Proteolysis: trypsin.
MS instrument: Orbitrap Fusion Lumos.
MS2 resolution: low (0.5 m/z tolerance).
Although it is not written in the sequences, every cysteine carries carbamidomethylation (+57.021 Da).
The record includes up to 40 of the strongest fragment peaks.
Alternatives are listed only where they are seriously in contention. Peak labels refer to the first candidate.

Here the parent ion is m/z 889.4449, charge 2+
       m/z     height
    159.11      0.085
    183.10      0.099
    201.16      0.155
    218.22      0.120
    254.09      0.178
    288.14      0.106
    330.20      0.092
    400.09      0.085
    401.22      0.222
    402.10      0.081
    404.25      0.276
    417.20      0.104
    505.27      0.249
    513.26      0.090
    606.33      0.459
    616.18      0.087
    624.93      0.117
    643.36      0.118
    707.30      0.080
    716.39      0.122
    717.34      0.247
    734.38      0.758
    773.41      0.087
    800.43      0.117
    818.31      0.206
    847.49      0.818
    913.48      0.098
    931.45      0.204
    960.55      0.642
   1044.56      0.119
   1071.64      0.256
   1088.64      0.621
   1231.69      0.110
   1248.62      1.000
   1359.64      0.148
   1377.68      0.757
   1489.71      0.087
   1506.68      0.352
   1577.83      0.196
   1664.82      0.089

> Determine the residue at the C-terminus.
K (lysine).

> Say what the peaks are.
218.22: y2 +AK, 404.25: y3 +W, 505.27: y4 +T, 606.33: y5 +T, 734.38: y6 +Q, 847.49: y7 +I, 960.55: y8 +L, 1088.64: y9 +Q, 1248.62: y10 +C, 624.93: y10++, 1377.68: y11 +E, 1506.68: y12 +E, 1577.83: y13 +A, 1664.82: y14 +S, 201.16: b2 +LS, 401.22: b4 +AE, 818.31: b7 +ECQ, 931.45: b8 +L, 1044.56: b9 +I, 716.39: y6-H2O, 717.34: y6-NH3, 1071.64: y9-NH3, 1231.69: y10-NH3, 1359.64: y11-H2O, 1489.71: y12-NH3, 183.10: b2-H2O, 254.09: b3-H2O, 513.26: b5-NH3, 800.43: b7-H2O, 913.48: b8-H2O, 159.11: imm W, 402.10: b4 isotope

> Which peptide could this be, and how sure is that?
LSAEECQLIQTTWAK
How sure: confident, 99%

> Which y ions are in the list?
y2, y3, y4, y5, y6, y7, y8, y9, y10, y11, y12, y13 and y14.

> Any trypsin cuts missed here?
No.

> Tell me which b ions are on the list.
b2, b4, b7, b8 and b9.

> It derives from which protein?
Hemoglobin subunit alpha-D-like (LOC140702511, A0ABM5EZL1), residues 3 to 17.